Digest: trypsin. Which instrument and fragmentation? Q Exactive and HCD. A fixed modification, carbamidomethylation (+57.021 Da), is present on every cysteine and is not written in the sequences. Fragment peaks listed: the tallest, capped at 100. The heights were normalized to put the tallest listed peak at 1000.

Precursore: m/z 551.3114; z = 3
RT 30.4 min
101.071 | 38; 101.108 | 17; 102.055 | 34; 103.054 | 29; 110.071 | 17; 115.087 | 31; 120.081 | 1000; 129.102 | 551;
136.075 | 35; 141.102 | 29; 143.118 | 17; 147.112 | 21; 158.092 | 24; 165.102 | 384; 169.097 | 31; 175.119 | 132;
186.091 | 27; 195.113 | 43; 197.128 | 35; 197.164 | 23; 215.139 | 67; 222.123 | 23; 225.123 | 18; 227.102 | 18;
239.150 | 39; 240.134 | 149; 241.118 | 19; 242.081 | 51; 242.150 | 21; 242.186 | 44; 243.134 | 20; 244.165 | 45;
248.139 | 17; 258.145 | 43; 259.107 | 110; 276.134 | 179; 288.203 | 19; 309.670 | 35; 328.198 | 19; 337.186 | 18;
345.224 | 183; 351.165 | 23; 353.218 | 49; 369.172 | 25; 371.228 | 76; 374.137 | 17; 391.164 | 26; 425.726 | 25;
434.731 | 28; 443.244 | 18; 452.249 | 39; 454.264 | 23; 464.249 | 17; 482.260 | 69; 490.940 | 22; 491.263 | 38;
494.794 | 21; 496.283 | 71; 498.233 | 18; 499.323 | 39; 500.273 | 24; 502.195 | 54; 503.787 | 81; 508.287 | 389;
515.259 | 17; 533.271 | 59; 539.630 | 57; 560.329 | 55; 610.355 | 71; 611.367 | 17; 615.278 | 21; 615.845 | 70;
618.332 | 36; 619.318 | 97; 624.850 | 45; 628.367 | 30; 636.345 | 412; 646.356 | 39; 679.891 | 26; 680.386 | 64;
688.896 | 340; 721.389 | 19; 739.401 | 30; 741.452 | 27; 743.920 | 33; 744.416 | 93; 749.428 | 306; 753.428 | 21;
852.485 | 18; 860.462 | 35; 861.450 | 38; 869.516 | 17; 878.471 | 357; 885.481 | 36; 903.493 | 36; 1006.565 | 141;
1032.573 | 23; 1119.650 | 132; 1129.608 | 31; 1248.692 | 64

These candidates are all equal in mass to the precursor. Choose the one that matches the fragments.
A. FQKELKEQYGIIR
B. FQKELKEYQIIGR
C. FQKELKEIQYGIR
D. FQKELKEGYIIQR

Answer: C
How many b and y ions does each candidate match? 17 for A, 17 for B, 20 for C and 16 for D.

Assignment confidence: 0.99
Fragment matches: 120.081 (imm. F); 636.345 (y5+); 508.287 (y4+); 878.471 (y7+); 688.896 (y11++); 749.428 (y6+); 345.224 (y3+); 276.134 (b2+); 240.134 (int. KE-H2O); 1006.565 (y8+); 1119.650 (y9+); 175.119 (y1+); 259.107 (b2-NH3+); 619.318 (y5-NH3+); 744.416 (y12-NH3++); 503.787 (y8++); 371.228 (int. KEL); 615.845 (y10-H2O++); 215.139 (int. EL-CO); 1248.692 (y10+); 680.386 (y11-NH3++); 533.271 (b4+); 560.329 (y9++); 353.218 (int. KEL-H2O); 624.850 (y10++); 242.186 (int. LK); 258.145 (int. KE); 499.323 (int. KELK); 452.249 (b7++); 646.356 (b5+); 101.071 (imm. Q); 491.263 (y4-NH3+); 861.450 (y7-NH3+); 903.493 (b7+); 885.481 (b7-H2O+); 860.462 (y7-H2O+); 136.075 (imm. Y); 102.055 (imm. E); 743.920 (y12-H2O++); 739.401 (b12++); 679.891 (y11-H2O++); 158.092 (y1-NH3+); 500.273 (b8-NH3++); 242.150 (int. IQ); 243.134 (int. EL); 328.198 (y3-NH3+); 288.203 (y2+); 443.244 (b7-H2O++); 225.123 (int. EL-H2O); 515.259 (b4-H2O+); 101.108 (imm. K); 248.139 (a2+)